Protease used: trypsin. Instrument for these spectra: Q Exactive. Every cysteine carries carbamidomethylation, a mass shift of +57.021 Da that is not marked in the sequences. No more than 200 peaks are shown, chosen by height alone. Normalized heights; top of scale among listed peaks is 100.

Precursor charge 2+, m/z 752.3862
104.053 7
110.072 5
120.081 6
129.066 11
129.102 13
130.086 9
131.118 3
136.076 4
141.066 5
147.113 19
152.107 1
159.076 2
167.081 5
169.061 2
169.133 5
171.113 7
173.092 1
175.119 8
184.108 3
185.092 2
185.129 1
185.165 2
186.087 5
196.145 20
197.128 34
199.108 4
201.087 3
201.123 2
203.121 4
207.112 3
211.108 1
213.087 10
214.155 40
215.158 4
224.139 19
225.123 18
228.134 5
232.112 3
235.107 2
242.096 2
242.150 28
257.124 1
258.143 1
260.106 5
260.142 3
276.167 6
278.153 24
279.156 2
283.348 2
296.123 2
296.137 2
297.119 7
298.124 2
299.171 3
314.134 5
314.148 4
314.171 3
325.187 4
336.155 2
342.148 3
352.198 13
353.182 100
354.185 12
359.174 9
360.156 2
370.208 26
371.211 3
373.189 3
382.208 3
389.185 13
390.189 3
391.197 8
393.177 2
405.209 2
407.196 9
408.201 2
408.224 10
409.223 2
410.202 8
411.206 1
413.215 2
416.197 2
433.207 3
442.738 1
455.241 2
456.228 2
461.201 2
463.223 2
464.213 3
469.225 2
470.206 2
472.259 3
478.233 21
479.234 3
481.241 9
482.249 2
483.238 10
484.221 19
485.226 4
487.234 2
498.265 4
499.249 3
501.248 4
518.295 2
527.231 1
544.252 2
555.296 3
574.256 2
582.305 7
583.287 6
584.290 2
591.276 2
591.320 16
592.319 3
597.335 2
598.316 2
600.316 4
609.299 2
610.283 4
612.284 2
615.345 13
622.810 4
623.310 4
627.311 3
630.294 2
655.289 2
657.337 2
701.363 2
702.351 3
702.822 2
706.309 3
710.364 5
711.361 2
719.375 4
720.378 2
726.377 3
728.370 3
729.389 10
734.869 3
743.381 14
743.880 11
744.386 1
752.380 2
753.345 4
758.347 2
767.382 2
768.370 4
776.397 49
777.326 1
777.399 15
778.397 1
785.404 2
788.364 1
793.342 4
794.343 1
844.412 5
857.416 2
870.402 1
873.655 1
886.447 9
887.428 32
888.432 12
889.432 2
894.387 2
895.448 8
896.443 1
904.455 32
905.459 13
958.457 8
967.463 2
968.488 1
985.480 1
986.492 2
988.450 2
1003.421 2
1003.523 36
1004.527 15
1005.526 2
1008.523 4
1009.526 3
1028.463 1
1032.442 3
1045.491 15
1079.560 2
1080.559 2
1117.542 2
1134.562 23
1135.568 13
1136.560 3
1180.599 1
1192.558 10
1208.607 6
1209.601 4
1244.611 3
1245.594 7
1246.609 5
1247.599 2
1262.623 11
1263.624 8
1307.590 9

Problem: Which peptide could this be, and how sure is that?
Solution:
* QLQMVQGQLAEMK [almost certain]

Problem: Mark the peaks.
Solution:
147.113: y1
278.153: y2
407.196: y3
478.233: y4
591.320: y5
719.375: y6
776.397: y7
904.455: y8
1003.523: y9
1134.562: y10
1262.623: y11
242.150: b2
370.208: b3
501.248: b4
600.316: b5
728.370: b6
785.404: b7
129.102: y1-18
130.086: y1-17
260.142: y2-18
389.185: y3-18
461.201: y4-17
701.363: y6-18
702.351: y6-17
886.447: y8-18
887.428: y8-17
986.492: y9-17
1117.542: y10-17
1244.611: y11-18
1245.594: y11-17
622.810: y11-18^2+
224.139: b2-18
225.123: b2-17
352.198: b3-18
353.182: b3-17
483.238: b4-18
484.221: b4-17
582.305: b5-18
583.287: b5-17
710.364: b6-18
767.382: b7-18
768.370: b7-17
895.448: b8-18
1008.523: b9-18
1079.560: b10-18
1208.607: b11-18
214.155: a2
743.381: precursor-18^2+
173.092: internal AE-28
185.129: internal LA
186.087: internal QG
201.087: internal AE
228.134: internal VQ
232.112: internal QM-28
260.106: internal QM
299.171: internal GQL
314.148: internal QGQ
314.171: internal LAE
359.174: internal QMV
373.189: internal LQM
413.215: internal VQGQ
416.197: internal MVQG
472.259: internal LQMV
487.234: internal QMVQ
104.053: imm. M
215.158: a2 isotope
279.156: y2 isotope
354.185: b3-17 isotope
371.211: b3 isotope
390.189: y3-18 isotope
408.201: y3 isotope
479.234: y4 isotope
485.226: b4-17 isotope
584.290: b5-17 isotope
592.319: y5 isotope
623.310: y11-18^2+ isotope
711.361: b6-18 isotope
720.378: y6 isotope
743.880: precursor-18^2+ isotope
744.386: precursor-18^2+ 2nd isotope
777.399: y7 isotope
778.397: y7 2nd isotope
888.432: y8-17 isotope
889.432: y8-17 2nd isotope
905.459: y8 isotope
1004.527: y9 isotope
1005.526: y9 2nd isotope
1009.526: b9-18 isotope
1080.559: b10-18 isotope
1135.568: y10 isotope
1209.601: b11-18 isotope
1263.624: y11 isotope
Apparently also in the isolation window: TPDFSNDNPLETR/2 at m/z 753.35, with y1 175.119, b2 199.108, y2 276.167, b3 314.134, y3 405.209, y4 518.295, y5 615.345, y6 729.389, y7 844.412, y8 958.457, y9 1045.491, y10 1192.558, y11 1307.590